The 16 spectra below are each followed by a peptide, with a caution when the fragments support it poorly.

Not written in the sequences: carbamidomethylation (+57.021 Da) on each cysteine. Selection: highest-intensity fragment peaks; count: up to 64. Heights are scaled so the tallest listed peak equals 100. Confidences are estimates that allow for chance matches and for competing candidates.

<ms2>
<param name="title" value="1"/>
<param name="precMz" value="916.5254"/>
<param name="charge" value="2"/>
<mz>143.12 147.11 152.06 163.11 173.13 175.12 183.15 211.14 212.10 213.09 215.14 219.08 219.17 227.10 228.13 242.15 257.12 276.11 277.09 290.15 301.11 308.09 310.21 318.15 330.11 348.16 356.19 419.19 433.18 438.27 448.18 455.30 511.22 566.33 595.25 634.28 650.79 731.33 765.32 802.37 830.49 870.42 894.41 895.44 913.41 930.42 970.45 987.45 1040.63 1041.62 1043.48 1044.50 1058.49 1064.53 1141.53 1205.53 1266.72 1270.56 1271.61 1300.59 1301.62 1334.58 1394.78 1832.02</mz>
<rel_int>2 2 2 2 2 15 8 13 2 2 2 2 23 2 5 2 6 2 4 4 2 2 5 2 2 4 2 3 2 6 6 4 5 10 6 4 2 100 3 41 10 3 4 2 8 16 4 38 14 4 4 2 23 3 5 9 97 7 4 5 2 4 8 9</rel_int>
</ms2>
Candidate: PLVQQPEPLPIQVAFR
P(correct): 85%
Elemental formula: C86H138N22O22
Calculated monoisotopic mass: 1831.0356 Da
Protein's organism: Homo sapiens
Residues the ladder does not order: P1-L2, P6-E7, P8-L9, P10-F15
Peaks accounted for: 175.12 y1, 183.15 a2, 211.14 b2, 310.21 b3, 356.19 VQQ internal, 438.27 b4, 566.33 b5, 830.49 y7, 1040.63 y9, 1266.72 y11, 1394.78 y12

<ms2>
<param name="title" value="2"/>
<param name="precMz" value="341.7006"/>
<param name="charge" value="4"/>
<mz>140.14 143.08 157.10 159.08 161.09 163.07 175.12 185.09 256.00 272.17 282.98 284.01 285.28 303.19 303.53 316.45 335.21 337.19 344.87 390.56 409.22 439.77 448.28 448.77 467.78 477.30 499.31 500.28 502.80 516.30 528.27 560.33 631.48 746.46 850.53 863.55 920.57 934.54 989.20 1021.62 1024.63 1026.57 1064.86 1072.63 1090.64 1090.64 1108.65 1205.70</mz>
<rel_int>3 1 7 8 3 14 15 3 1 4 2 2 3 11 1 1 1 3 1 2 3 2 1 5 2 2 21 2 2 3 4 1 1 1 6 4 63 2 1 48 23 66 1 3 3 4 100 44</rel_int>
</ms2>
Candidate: SAPSTGGVK(me3)KPHR
P(correct): 45%
Not ruled out: SAPSTGGVKK(me3)PHR [45%]
Protein's organism: Homo sapiens
Peaks accounted for under the best match: 157.10 GV internal, 159.08 b2, 175.12 y1, 185.09 PS internal, 502.80 y9-17(2+), 863.55 y7, 920.57 y8, 1021.62 y9, 1090.64 y10-18, 1108.65 y10, 1205.70 y11

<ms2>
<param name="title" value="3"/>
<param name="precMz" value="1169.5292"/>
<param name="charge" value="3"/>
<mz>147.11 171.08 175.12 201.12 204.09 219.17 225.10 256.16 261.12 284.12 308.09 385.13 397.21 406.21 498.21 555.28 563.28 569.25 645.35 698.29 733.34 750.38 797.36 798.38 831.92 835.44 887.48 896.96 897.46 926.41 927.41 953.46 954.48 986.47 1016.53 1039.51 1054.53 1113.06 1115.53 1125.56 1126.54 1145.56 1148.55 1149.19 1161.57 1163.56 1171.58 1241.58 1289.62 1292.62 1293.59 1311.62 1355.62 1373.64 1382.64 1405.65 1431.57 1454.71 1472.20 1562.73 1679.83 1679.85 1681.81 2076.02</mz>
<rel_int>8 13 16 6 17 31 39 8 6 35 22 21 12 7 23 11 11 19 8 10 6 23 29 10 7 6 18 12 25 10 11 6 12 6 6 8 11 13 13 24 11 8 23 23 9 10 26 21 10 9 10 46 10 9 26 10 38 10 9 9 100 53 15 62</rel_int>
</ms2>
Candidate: SHCIAEVENDEM(ox)PADLPSLAADFVESK(me)DVCK
P(correct): 70%
Not ruled out: SHCIAEVENDEM(ox)PADLPSLAADFVESKD(me)VCK [20%]
Protein's organism: Homo sapiens
Peaks accounted for under the best match: 147.11 y1, 201.12 SL internal, 225.10 b2, 256.16 LAA internal, 261.12 y4(2+), 284.12 PAD internal, 385.13 b3, 397.21 PADL internal, 406.21 y3, 498.21 b4, 555.28 PSLAAD internal, 563.28 y9(2+), 569.25 b5, 698.29 b6, 733.34 y6-17, 750.38 y6, 797.36 b7, 896.96 y16(2+), 897.46 y16(2+)+i, 926.41 b8, 927.41 b8+i, 954.48 y17(2+), 1125.56 y9, 1293.59 y11-18, 1311.62 y11, 1355.62 y24(2+), 1382.64 y12, 1431.57 b12, 1679.83 y15, 2076.02 y19

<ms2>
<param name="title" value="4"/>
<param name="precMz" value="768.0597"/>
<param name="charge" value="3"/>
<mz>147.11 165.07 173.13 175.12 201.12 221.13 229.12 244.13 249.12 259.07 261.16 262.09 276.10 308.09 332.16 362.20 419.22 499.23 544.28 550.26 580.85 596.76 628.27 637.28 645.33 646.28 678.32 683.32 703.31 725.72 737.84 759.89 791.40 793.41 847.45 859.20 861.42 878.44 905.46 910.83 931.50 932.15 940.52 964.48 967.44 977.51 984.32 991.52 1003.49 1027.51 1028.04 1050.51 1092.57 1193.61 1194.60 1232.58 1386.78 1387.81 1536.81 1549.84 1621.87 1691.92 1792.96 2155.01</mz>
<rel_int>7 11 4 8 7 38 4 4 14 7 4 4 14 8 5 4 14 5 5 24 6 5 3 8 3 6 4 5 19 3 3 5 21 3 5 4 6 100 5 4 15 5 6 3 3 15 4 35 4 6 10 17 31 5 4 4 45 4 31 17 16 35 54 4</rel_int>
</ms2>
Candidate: TFTCTAAYPESK(me)TPLTATLSK
P(correct): 30%
Peaks accounted for: 147.11 y1, 221.13 a2, 244.13 TAA internal, 249.12 b2, 332.16 b3-18, 580.85 y11(2+), 1386.78 y13, 1549.84 y14, 1691.92 y16, 1792.96 y17

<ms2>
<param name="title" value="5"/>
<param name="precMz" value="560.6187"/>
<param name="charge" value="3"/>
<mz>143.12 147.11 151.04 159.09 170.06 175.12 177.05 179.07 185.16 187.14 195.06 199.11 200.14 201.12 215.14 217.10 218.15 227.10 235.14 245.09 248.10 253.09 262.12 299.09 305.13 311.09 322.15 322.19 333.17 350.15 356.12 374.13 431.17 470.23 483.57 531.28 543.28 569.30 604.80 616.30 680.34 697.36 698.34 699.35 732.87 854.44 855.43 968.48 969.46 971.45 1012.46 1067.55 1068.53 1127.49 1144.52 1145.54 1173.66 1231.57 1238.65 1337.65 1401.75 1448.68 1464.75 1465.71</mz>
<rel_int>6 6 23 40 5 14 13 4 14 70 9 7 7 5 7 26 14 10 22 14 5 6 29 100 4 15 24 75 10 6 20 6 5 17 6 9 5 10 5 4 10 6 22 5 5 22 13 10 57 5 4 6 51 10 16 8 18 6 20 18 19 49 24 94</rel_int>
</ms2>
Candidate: no confident match

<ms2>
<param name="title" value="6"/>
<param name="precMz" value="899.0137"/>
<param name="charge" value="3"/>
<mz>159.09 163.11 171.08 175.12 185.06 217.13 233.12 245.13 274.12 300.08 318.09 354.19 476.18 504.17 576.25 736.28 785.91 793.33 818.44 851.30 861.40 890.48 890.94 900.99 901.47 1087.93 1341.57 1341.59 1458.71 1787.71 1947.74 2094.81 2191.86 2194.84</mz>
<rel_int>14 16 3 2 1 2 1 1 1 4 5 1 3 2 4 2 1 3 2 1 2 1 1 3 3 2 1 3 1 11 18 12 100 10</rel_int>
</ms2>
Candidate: DSDWPFCSDEDWNYK(me)CPSGCR
P(correct): 80%
Peaks accounted for: 159.09 Imm-W, 175.12 y1, 185.06 b2-18, 217.13 PF-28 internal, 245.13 PF internal, 300.08 b3-18, 318.09 b3, 476.18 a4, 504.17 b4, 576.25 y5, 736.28 y6, 793.33 y12(2+), 1341.59 y10, 1787.71 y14, 1947.74 y15, 2094.81 y16, 2191.86 y17

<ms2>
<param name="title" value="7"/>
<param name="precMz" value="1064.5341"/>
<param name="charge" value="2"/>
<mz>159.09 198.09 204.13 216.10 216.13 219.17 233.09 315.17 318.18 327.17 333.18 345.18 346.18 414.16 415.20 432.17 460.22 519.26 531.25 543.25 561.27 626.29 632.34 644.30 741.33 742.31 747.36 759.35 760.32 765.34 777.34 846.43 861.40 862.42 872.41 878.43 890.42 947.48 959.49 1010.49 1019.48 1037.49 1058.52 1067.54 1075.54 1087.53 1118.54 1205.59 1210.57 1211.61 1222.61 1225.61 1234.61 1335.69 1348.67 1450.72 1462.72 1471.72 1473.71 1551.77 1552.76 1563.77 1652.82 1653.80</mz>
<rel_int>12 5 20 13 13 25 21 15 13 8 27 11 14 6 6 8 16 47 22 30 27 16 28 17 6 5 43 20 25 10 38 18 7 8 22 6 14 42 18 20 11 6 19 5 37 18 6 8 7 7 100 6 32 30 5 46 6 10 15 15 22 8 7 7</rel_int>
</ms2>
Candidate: YGVRTTDIFQTVDLWEGK
P(correct): 99%
Elemental formula: C97H146N24O30
Calculated monoisotopic mass: 2127.0637 Da
Protein's organism: Homo sapiens
Residues the ladder does not order: Y1-R4, G17-K18
Peaks accounted for: 159.09 Imm-W, 204.13 y2, 315.17 y3-18, 333.18 y3, 415.20 DLW internal, 519.26 y4, 632.34 y5, 747.36 y6, 846.43 y7, 947.48 y8, 1058.52 y9-17, 1075.54 y9, 1205.59 y10-17, 1222.61 y10, 1335.69 y11, 1450.72 y12, 1551.77 y13, 1652.82 y14

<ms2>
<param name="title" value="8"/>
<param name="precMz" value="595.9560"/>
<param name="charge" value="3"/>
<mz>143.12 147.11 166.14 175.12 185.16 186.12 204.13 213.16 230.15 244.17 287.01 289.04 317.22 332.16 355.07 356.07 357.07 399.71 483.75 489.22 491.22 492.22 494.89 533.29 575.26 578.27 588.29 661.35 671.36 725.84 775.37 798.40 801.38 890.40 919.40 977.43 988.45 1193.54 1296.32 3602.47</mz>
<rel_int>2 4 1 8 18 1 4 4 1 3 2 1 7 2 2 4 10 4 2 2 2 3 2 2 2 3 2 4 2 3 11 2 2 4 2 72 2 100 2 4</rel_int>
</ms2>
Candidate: SK(me)EESSGTPAHQMNLR
P(correct): 40%
Peaks accounted for: 175.12 y1, 230.15 b2, 399.71 y6(2+), 483.75 y8(2+), 533.29 y4, 575.26 b5, 661.35 y5, 798.40 y6, 988.45 b10

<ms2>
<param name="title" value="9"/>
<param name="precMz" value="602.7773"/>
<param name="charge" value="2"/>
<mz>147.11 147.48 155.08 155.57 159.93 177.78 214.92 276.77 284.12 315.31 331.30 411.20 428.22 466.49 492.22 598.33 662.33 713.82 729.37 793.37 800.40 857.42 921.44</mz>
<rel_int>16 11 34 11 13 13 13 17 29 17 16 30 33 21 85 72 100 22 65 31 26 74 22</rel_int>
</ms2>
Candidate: GPEGAMGLP(ox)GM(ox)R
P(correct): 40%
Peaks accounted for: 155.08 b2, 284.12 b3, 428.22 y4-64, 492.22 y4, 598.33 y6-64, 662.33 y6, 729.37 y7-64, 793.37 y7, 800.40 y8-64, 857.42 y9-64, 921.44 y9

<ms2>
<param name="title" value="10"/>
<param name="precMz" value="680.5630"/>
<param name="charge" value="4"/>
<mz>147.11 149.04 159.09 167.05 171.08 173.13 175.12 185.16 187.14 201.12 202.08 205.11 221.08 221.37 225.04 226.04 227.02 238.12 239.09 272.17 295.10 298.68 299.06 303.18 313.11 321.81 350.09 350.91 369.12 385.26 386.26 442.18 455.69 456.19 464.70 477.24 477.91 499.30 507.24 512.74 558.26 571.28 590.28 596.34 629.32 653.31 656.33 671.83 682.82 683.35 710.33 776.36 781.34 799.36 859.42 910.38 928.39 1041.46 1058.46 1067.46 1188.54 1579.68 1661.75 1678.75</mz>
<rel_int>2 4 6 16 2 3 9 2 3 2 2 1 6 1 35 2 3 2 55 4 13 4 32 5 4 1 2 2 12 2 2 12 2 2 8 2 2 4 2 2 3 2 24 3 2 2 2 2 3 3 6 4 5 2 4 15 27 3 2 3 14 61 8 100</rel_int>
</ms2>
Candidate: FNAHGDANTIVCNSK(me)DGGAWGTEQR
P(correct): 35%
Peaks accounted for: 159.09 Imm-W, 175.12 y1, 202.08 NS internal, 303.18 y2, 455.69 b9-18(2+), 456.19 b9-17(2+), 464.70 b9(2+), 590.28 y5, 653.31 y12(2+), 710.33 y13(2+), 776.36 y6, 781.34 y14-18(2+), 910.38 b9-18, 928.39 b9, 1041.46 b10, 1058.46 y10-18, 1579.68 y14, 1678.75 y15

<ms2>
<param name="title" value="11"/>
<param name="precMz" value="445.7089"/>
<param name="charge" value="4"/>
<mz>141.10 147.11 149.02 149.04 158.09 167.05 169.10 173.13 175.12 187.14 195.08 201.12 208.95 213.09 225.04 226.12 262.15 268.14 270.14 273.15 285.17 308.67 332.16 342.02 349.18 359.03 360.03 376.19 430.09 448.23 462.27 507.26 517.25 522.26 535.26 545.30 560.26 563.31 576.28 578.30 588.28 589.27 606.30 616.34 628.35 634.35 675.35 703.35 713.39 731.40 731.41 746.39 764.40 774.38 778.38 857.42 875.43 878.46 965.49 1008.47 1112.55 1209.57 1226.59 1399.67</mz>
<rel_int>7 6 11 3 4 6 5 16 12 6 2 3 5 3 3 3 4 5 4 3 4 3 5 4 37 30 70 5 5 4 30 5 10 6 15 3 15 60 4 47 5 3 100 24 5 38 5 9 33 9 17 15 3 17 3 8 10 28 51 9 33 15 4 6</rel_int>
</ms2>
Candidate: FMVDIACGMEYLSSR isolated at M+1
P(correct): 80%
Peaks accounted for: 158.09 y1-17, 175.12 y1, 262.15 y2, 332.16 y3-17, 349.18 y3, 462.27 y4, 578.30 a5, 588.28 b5-18, 606.30 b5

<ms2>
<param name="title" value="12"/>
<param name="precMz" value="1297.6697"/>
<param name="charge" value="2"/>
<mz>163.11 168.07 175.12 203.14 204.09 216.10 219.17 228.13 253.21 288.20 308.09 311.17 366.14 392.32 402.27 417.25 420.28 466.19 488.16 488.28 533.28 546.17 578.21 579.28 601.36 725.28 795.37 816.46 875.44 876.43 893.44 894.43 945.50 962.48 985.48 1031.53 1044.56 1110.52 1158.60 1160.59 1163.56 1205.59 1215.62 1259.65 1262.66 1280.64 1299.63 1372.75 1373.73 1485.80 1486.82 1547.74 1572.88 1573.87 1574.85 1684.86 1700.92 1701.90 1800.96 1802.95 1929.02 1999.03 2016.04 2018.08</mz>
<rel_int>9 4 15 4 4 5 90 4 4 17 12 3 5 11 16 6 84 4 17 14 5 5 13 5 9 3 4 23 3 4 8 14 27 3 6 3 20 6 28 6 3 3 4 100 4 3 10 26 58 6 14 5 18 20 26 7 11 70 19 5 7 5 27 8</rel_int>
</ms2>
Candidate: YSSQLSQVQ(deam)SLITNVESQLAEIR
P(correct): 35%
Peaks accounted for: 175.12 y1, 216.10 SQ internal, 228.13 QV internal, 288.20 y2, 417.25 y3, 466.19 b4, 488.28 y4, 579.28 b5, 601.36 y5, 816.46 y7, 875.44 b8-18, 893.44 b8, 945.50 y8, 1044.56 y9, 1158.60 y10, 1205.59 b11-17, 1259.65 y11, 1372.75 y12, 1572.88 y14, 1684.86 y15-17, 1701.90 y15, 1800.96 y16, 1929.02 y17, 1999.03 y18-17, 2016.04 y18

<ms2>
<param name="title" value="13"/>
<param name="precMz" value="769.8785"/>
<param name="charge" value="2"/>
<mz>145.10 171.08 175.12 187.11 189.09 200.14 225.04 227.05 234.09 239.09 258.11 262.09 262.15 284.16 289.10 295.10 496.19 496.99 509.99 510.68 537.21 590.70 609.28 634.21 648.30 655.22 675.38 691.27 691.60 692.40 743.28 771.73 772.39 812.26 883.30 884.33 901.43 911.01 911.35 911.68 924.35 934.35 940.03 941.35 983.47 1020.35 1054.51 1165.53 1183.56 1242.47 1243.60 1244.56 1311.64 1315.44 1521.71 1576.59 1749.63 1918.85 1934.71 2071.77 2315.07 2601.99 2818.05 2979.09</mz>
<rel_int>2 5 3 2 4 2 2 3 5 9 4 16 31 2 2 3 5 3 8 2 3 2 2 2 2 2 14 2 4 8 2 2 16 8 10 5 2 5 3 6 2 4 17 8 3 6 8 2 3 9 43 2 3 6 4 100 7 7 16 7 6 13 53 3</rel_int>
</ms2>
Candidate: NLQEAEEWYK(me)SK
P(correct): 25%
Not ruled out: NLQEAE(me)EWYKSK [5%]; NLQEAEE(me)WYKSK [5%]
Peaks accounted for under the best match: 200.14 a2, 983.47 y7, 1054.51 y8, 1165.53 y9-18, 1183.56 y9, 1311.64 y10

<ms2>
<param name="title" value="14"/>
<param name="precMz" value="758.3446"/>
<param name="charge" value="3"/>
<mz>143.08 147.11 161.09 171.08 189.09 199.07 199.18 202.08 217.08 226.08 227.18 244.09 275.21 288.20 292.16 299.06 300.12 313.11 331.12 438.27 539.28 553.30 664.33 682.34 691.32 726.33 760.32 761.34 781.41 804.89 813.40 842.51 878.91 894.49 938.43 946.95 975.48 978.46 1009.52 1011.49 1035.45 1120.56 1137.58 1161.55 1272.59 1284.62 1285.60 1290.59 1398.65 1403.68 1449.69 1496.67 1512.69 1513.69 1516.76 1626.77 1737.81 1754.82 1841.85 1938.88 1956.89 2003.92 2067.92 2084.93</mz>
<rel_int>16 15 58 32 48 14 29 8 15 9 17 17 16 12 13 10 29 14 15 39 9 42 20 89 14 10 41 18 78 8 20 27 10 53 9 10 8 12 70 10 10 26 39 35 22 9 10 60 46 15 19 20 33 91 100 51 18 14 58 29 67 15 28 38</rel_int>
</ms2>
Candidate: TSQ(deam)NSELNNM(ox)QDLVEDYKK
P(correct): 85%
Not ruled out: TSQN(deam)SELNNM(ox)QDLVEDYKK [10%]
Elemental formula: C93H149N25O39S
Calculated monoisotopic mass: 2272.0165 Da
Protein's organism: Homo sapiens
Residues the ladder does not order: T1-S2
Peaks accounted for under the best match: 147.11 y1, 161.09 a2, 171.08 b2-18, 189.09 b2, 199.07 SQ(deam)-18 internal, 202.08 NS internal, 217.08 SQ(deam) internal, 244.09 Q(deam)N internal, 275.21 y2, 292.16 YK internal, 300.12 b3-18, 313.11 SQ(deam)N-18 internal, 331.12 SQ(deam)N internal, 438.27 y3, 553.30 y4, 664.33 y5-18, 682.34 y5, 691.32 y11-17(2+), 761.34 b7, 781.41 y6, 804.89 y13-17(2+), 813.40 y13(2+), 894.49 y7, 978.46 y16(2+), 1009.52 y8, 1120.56 y9-17, 1137.58 y9, 1284.62 y10, 1398.65 y11, 1512.69 y12, 1737.81 y14-17, 1754.82 y14, 1841.85 y15, 1938.88 y16-17, 2067.92 y17-17, 2084.93 y17

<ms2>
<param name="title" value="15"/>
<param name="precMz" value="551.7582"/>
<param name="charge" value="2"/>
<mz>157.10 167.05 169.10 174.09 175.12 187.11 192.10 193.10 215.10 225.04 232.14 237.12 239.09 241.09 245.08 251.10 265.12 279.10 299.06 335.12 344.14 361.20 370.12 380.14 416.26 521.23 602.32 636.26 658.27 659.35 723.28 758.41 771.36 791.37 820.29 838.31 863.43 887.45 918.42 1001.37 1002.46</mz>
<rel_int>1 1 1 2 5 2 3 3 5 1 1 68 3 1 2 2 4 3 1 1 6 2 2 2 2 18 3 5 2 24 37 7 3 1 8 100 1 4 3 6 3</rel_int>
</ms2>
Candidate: SPFLECHGR
P(correct): 85%
Elemental formula: C47H71N15O14S
Calculated monoisotopic mass: 1101.5026 Da
Protein's organism: Homo sapiens
Residues the ladder does not order: S1-P2, C6-H7
Peaks accounted for: 157.10 a2, 175.12 y1, 232.14 y2, 265.12 y4(2+), 658.27 y5, 771.36 y6, 918.42 y7

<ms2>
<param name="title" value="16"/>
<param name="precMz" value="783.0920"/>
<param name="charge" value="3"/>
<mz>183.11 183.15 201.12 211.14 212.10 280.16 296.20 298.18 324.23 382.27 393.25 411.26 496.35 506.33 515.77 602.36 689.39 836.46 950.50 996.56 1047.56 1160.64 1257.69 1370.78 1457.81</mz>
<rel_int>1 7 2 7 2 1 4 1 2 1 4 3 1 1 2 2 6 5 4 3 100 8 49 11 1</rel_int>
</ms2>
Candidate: none found

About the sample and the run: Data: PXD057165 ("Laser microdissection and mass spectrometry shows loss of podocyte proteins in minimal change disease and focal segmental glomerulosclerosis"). The sample derives from Homo sapiens. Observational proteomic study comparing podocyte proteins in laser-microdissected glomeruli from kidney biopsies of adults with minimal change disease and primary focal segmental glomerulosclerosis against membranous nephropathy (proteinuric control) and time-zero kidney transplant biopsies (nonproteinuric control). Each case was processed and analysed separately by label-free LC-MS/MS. Digestion enzyme: trypsin. The peptides were measured on Q Exactive.